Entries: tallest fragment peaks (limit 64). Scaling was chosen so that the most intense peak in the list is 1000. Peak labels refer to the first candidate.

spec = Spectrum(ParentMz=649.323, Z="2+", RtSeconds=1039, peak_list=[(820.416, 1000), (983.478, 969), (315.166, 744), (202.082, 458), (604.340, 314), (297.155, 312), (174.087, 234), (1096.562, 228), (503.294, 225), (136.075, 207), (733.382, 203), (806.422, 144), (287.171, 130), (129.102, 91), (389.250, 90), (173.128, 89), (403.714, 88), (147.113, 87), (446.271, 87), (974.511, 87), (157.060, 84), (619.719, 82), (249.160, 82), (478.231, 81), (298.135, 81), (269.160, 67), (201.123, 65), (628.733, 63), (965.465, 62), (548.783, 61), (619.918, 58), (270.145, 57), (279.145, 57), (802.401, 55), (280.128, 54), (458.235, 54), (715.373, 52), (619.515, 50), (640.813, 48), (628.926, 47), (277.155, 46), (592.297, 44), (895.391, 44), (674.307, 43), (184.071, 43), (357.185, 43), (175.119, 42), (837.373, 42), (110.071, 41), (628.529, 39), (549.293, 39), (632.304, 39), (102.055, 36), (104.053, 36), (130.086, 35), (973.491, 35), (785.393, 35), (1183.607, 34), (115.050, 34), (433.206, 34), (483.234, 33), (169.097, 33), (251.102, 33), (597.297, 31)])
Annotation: imm. E (102.055), y1-H2O (115.050), imm. Y (136.075), internal SL-CO (173.128), a2 (174.087), b2-H2O (184.071), internal SL (201.123), b2 (202.082), internal LY-CO (249.160), internal YS (251.102), internal LY (277.155), a3 (287.171), b3-H2O (297.155), b3 (315.166), y3 (389.250), y4 (446.271), b4 (478.231), y9-H2O 2+ (483.234), y5 (503.294), y10 2+ (548.783), y11 2+ (592.297), y6 (604.340), precursor-NH3 2+ (640.813), y7-H2O (715.373), y7 (733.382), y8-H2O (802.401), y8 (820.416), y9-H2O (965.465), y9 (983.478), y10 (1096.562)
Best hit: NSLYSETGGKKN (0.99)
Mods: none | Monoisotopic mass: 1296.6310 Da | Bond coverage: 9 of 11 | Protein match: Protein SCAF11 (SCAF11, Q99590) | Neutral mass: 1296.631 Da | Order not fixed by the main ion series: K10-N12

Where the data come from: Source species: Homo sapiens. The sample: extract: K-GG peptide immunoprecipitation; dose: 15 mg protein input. Frag. method: HCD.